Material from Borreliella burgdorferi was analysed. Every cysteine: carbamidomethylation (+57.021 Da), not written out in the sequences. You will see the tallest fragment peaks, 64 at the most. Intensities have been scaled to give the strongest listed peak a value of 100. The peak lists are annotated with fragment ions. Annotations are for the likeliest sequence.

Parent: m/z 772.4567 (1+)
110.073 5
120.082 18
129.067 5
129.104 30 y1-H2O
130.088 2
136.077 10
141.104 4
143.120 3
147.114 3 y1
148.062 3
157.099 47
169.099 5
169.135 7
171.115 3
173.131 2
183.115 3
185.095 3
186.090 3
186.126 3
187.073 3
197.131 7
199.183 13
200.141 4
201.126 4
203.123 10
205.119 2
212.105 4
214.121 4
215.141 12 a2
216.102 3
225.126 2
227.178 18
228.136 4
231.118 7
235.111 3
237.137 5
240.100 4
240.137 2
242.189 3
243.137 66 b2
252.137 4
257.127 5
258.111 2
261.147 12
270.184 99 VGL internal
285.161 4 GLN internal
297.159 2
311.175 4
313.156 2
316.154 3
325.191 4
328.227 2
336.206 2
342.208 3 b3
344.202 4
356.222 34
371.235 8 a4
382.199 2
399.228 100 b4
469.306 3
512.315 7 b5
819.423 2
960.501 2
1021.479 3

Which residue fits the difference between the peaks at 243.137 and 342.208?
The gap amounts to 99.071; the matching residue is valine (V) at residue mass 99.068.

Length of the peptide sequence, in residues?
Residues: 7.

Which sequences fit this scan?
(+42.01)-LSVGLNK
Assignment confidence: 99%

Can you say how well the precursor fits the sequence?
Compared with the calculated m/z (772.4563), the error amounts to +0.5 ppm.

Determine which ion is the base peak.
At m/z 399.228: b4, corresponding to the first 4 residues (LSVG), charge 1+.

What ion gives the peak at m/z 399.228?
m/z 399.228: b4, the first 4 residues (LSVG), charge 1+.

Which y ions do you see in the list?
y1.